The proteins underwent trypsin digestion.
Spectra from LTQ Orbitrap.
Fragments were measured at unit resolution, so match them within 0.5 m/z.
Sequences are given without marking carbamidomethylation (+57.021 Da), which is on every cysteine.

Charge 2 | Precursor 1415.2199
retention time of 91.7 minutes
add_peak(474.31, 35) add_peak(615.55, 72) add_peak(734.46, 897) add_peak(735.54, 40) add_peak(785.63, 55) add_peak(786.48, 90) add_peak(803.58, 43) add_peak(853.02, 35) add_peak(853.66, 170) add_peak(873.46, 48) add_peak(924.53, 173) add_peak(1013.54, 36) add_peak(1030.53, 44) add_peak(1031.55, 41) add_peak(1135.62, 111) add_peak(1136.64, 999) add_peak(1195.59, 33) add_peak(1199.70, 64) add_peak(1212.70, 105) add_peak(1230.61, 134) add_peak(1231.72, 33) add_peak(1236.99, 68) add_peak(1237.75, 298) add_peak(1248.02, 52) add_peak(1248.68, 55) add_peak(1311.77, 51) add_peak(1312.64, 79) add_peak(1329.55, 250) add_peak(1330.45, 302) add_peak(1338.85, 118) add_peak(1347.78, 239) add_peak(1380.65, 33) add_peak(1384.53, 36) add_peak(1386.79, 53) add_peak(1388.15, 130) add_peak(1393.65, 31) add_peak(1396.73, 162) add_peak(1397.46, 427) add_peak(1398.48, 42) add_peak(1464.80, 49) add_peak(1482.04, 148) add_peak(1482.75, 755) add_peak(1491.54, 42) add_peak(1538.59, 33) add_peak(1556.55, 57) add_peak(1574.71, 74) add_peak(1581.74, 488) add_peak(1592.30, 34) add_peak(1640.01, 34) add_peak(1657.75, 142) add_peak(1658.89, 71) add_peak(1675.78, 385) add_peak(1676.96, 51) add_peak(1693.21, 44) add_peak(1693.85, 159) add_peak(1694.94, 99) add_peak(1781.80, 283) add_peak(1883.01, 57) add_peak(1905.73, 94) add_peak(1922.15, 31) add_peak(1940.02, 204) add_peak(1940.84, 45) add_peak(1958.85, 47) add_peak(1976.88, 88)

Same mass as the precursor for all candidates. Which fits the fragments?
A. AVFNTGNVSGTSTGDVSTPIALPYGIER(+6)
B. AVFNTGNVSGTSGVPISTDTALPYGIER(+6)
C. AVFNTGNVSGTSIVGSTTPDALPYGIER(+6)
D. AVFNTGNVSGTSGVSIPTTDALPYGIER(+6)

Selected: C, AVFNTGNVSGTSIVGSTTPDALPYGIER(+6). Ion matches (b and y): 14 for A, 14 for B, 22 for C and 16 for D.

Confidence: near certain
Matched peaks: 786.48 is b8-NH3 | 803.58 is b8 | 853.66 is y7 | 873.46 is b9-NH3 | 924.53 is y8 | 1030.53 is b11-H2O | 1135.62 is b12 | 1136.64 is y10 | 1199.70 is y24²⁺ | 1230.61 is b13-H2O | 1237.75 is y11 | 1248.68 is b13 | 1329.55 is b14-H2O | 1330.45 is y26²⁺ | 1338.85 is y12 | 1347.78 is b14 | 1386.79 is b15-H2O | 1464.80 is y14-H2O | 1482.75 is y14 | 1574.71 is b17-H2O | 1581.74 is y15 | 1675.78 is b18-H2O | 1693.85 is b18 | 1781.80 is y17 | 1883.01 is y18 | 1905.73 is b20 | 1922.15 is y19-H2O | 1940.02 is y19 | 1940.84 is y19 13C | 1958.85 is b21-H2O | 1976.88 is b21